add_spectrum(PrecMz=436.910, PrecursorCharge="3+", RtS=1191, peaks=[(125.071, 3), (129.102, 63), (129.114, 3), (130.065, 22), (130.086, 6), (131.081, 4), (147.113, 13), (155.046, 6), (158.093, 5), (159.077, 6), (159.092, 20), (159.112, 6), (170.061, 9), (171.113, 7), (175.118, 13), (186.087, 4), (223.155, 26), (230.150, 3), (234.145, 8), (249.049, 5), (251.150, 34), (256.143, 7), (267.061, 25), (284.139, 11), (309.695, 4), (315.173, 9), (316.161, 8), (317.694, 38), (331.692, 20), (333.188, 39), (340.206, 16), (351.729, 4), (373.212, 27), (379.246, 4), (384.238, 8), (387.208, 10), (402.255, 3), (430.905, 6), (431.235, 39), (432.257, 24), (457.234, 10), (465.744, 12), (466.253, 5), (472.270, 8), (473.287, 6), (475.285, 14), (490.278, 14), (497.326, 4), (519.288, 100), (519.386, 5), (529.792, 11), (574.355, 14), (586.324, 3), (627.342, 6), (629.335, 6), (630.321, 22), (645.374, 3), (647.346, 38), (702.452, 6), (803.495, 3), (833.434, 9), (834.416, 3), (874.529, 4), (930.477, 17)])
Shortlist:
1. HLKPWQSVGTR, 0.99
Monoisotopic mass: 1307.7099 Da
Cleavages seen: 8 of 10
Source protein: Fe(3+) dicitrate-binding periplasmic protein FecB (fecB, P15028)
Position in protein: 77-87
Taxon: Escherichia coli
Cleavage: one end was not made by the enzyme
What each peak is: {"y(1) +R": 175.118, "y(3) +GT": 333.188, "y(4) +V": 432.257, "y(5) +S": 519.288, "y(6) +Q": 647.346, "y(7) +W": 833.434, "y(8) +P": 930.477, "y(8)(2+)": 465.744, "y(9)(2+) +K": 529.792, "b(2) +HL": 251.150, "b(3) +K": 379.246, "b(5)(2+) +PW": 331.692, "y(1)-NH3": 158.093, "y(3)-H2O": 315.173, "y(3)-NH3": 316.161, "y(6)-H2O": 629.335, "y(6)-NH3": 630.321, "y(8)-NH3(2+)": 457.234, "b(6)-NH3(2+)": 387.208, "a(2)": 223.155, "prec-H2O(3+)": 430.905, "prec-NH3(3+)": 431.235, "internal GT-CO": 131.081, "internal GT": 159.077, "internal PW-CO": 256.143, "internal PW": 284.139, "immonium R": 129.114, "immonium W": 159.092}

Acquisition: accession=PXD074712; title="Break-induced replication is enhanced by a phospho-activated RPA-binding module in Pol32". The study covers Escherichia coli and Saccharomyces cerevisiae. Conditions of this sample: material: recombinant Trx-Pol32 RBM (aa 248-264) fusion protein expressed in E. coli; treatment: in vitro kinase reaction with TAP-tagged Rim11. Digestion enzyme: trypsin. The measurements used Orbitrap Exploris 480 as the mass spectrometer and HCD for fragmentation.